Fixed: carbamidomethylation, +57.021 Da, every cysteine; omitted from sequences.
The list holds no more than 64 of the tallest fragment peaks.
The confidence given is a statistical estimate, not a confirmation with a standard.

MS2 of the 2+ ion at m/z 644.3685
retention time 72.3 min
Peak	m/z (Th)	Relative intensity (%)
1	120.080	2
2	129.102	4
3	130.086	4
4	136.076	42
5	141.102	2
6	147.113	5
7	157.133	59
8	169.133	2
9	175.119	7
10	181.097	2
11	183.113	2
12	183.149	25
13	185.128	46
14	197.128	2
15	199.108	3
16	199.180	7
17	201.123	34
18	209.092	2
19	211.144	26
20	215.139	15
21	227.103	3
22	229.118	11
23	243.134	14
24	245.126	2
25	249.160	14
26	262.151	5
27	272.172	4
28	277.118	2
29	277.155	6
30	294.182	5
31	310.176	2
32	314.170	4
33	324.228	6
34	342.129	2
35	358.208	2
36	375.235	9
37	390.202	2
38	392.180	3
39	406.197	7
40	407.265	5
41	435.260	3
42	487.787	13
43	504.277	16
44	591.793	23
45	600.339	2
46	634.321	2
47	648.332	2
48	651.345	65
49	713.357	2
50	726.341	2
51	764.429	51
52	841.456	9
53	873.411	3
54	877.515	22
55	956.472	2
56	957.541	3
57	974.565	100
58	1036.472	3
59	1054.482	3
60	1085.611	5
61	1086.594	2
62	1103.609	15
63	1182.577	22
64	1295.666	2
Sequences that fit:
#1 ALEPLIFELSR (99%)
Modified residues: none
Elemental formula: C60H98N14O17
Calculated mass: 1286.7234 Da
Mass error: -0.8 ppm
Share of listed intensity explained: 73%
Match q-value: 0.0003
Neutral mass: 1286.722 Da
Residues whose order the peaks leave open: A1-L2
Fragment matches: 120.080 immonium F, 157.133 a2+, 175.119 y1+, 183.113 int(LS-H2O), 183.149 int(PL-CO), 185.128 b2+, 199.108 int(EP-CO), 201.123 int(LS), 209.092 int(EP-H2O), 211.144 int(PL), 215.139 int(LE-CO), 227.103 int(EP), 243.134 int(LE), 245.126 y2-NH3+, 262.151 y2+, 277.118 int(FE), 314.170 b3+, 324.228 int(PLI), 358.208 y3-NH3+, 375.235 y3+, 390.202 int(IFE), 487.787 y8++, 504.277 y4+, 600.339 y10-NH3++, 634.321 y5-NH3+, 651.345 y5+, 764.429 y6+, 877.515 y7+, 957.541 y8-NH3+, 974.565 y8+, 1103.609 y9+
Probably mixed in: DLYIEIPEDIRDFYK [z=3] - 147.113 y1+, 229.118 b2+, 310.176 y2+, 392.180 b3+, 841.456 y6+, 1182.577 y9+, 1295.666 y10+

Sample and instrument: Protein digestion was performed with trypsin. Peptides were fragmented with HCD and the spectra were recorded on Orbitrap Exploris 480.